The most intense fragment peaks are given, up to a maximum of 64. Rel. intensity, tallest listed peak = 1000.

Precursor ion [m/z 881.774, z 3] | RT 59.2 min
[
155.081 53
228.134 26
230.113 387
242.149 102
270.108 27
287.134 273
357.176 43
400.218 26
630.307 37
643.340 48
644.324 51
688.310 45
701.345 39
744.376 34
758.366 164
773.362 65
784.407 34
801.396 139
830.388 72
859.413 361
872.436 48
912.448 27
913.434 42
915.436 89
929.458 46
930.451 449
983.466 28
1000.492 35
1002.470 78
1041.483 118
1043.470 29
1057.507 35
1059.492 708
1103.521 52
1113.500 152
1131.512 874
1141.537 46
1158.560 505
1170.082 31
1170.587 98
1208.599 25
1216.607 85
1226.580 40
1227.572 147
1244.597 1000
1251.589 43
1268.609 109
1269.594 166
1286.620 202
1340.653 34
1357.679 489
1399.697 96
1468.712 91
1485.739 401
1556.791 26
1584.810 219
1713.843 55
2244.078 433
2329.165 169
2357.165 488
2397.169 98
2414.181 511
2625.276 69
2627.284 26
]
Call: VSEDKEINSEIIQVEATDKDLGPN
How sure: near certain, 99%
Mods: none; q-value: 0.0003; Taxon: Bos taurus; Neutral mass: 2642.300 Da
Peak annotations: internal GP = 155.081 | internal IN = 228.134 | y2 = 230.113 | internal IQ = 242.149 | y3-17 = 270.108 | y3 = 287.134 | internal EIN = 357.176 | y4 = 400.218 | y6 = 643.340 | b6 = 688.310 | y7 = 758.366 | b7 = 801.396 | y8 = 859.413 | y9-18 = 912.448 | b8 = 915.436 | y9 = 930.451 | b9 = 1002.470 | y10-18 = 1041.483 | y10 = 1059.492 | a10 = 1103.521 | b10-18 = 1113.500 | b10 = 1131.512 | y11-17 = 1141.537 | y11 = 1158.560 | b21-18^2 = 1170.082 | a11 = 1216.607 | b11-18 = 1226.580 | b11-17 = 1227.572 | b11 = 1244.597 | y12-18 = 1268.609 | y12-17 = 1269.594 | y12 = 1286.620 | b12-17 = 1340.653 | b12 = 1357.679 | y13 = 1399.697 | b13-17 = 1468.712 | b13 = 1485.739 | b14 = 1584.810 | b15 = 1713.843 | b20 = 2244.078 | a21 = 2329.165 | b21 = 2357.165 | b22-17 = 2397.169 | b22 = 2414.181

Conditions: Species sampled: Bos taurus. The peptides were measured without protease digestion.